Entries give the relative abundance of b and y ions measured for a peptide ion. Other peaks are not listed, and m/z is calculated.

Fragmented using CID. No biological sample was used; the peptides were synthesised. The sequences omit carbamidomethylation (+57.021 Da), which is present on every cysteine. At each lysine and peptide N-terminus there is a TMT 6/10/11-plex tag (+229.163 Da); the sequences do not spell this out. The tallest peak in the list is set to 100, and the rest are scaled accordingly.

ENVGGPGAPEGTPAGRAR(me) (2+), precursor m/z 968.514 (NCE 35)
359.213	6 (b(1))
464.752	1 (y(9)(2+))
473.294	19 (y(4))
513.278	1 (y(10)(2+))
544.331	16 (y(5))
572.324	21 (b(3))
625.834	6 (y(13)(2+))
629.346	30 (b(4))
641.384	10 (y(6))
654.344	6 (y(14)(2+))
682.855	4 (y(15)(2+))
686.367	27 (b(5))
732.389	9 (y(16)(2+))
742.432	4 (y(7))
783.420	9 (b(6))
789.411	100 (y(17)(2+))
799.453	63 (y(8))
838.931	17 (b(16)(2+))
840.441	19 (b(7))
874.450	26 (b(17)(2+))
911.478	67 (b(8))
928.496	7 (y(9))
1008.531	19 (b(9))
1025.549	16 (y(10))
1096.586	3 (y(11))
1137.574	66 (b(10))
1153.607	1 (y(12))
1194.595	7 (b(11))
1250.660	6 (y(13))
1295.643	14 (b(12))
1307.682	5 (y(14))
1364.703	6 (y(15))
1463.733	5 (b(14))
1520.754	2 (b(15))
1577.814	2 (y(17))
1676.855	3 (b(16))
1747.892	8 (b(17))

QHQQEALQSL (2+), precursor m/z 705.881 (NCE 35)
347.193	4 (y(3))
358.229	2 (b(1))
440.727	8 (b(5)(2+))
460.277	2 (y(4))
476.246	40 (b(6)(2+))
495.288	5 (b(2))
531.314	1 (y(5))
532.788	37 (b(7)(2+))
596.817	100 (b(8)(2+))
623.346	6 (b(3))
640.333	27 (b(9)(2+))
660.356	2 (y(6))
751.405	6 (b(4))
788.415	2 (y(7))
880.447	8 (b(5))
916.473	1 (y(8))
951.485	14 (b(6))
1064.569	26 (b(7))

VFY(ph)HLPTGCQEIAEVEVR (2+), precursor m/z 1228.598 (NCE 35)
403.230	2 (y(3))
476.307	7 (b(2))
502.298	6 (y(4))
631.341	3 (y(5))
702.378	10 (y(6))
719.337	10 (b(3))
744.362	1 (y(13)(2+))
800.904	1 (y(14)(2+))
815.462	11 (y(7))
821.370	2 (b(11)(2+))
856.396	33 (b(4))
869.433	2 (y(15)(2+))
877.912	2 (b(12)(2+))
913.431	10 (b(13)(2+))
944.505	4 (y(8))
969.480	54 (b(5))
977.952	6 (b(14)(2+))
990.948	1 (y(16)(2+))
1027.486	3 (b(15)(2+))
1064.482	6 (y(17)(2+))
1066.532	2 (b(6))
1072.563	5 (y(9))
1092.008	4 (b(16)(2+))
1141.542	7 (b(17)(2+))
1167.580	5 (b(7))
1289.615	12 (y(11))
1384.632	2 (b(9))
1390.663	3 (y(12))
1487.716	100 (y(13))
1512.691	3 (b(10))
1600.800	14 (y(14))
1641.733	8 (b(11))
1737.859	9 (y(15))
1754.818	6 (b(12))
1825.855	5 (b(13))
1954.897	4 (b(14))
1980.889	2 (y(16))

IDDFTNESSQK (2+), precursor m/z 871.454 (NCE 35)
343.254	8 (b(1))
376.276	18 (y(1))
458.281	41 (b(2))
504.334	6 (y(2))
573.308	100 (b(3))
591.366	10 (y(3))
678.398	31 (y(4))
700.331	2 (y(10)(2+))
720.377	10 (b(4))
807.441	9 (y(5))
821.424	10 (b(5))
921.484	9 (y(6))
935.467	6 (b(6))
1022.532	11 (y(7))
1064.510	12 (b(7))
1151.542	5 (b(8))
1169.600	39 (y(8))
1238.574	2 (b(9))
1284.627	15 (y(9))
1366.632	2 (b(10))
1399.654	6 (y(10))

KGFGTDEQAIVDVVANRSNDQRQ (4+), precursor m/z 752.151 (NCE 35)
303.178	3 (y(2))
396.263	2 (b(3)(2+))
431.236	26 (y(3))
475.297	1 (b(5)(2+))
532.811	19 (b(6)(2+))
587.428	2 (b(1))
597.332	7 (b(7)(2+))
644.450	16 (b(2))
647.996	3 (y(17)(3+))
660.306	1 (y(5))
661.361	19 (b(8)(2+))
696.880	28 (b(9)(2+))
701.345	1 (y(12)(2+))
720.021	15 (y(19)(3+))
739.028	1 (y(20)(3+))
753.422	1 (b(10)(2+))
753.755	2 (b(17)(3+))
782.765	1 (b(18)(3+))
802.956	7 (b(11)(2+))
807.421	1 (y(14)(2+))
820.780	2 (b(19)(3+))
842.940	3 (y(15)(2+))
859.122	100 (b(20)(3+))
860.470	31 (b(12)(2+))
901.808	2 (b(21)(3+))
906.969	2 (y(16)(2+))
910.004	6 (b(13)(2+))
953.842	1 (b(22)(3+))
959.538	3 (b(14)(2+))
971.490	11 (y(17)(2+))
995.057	1 (b(15)(2+))
1064.614	1 (b(6))
1108.039	1 (y(20)(2+))
1210.083	3 (y(22)(2+))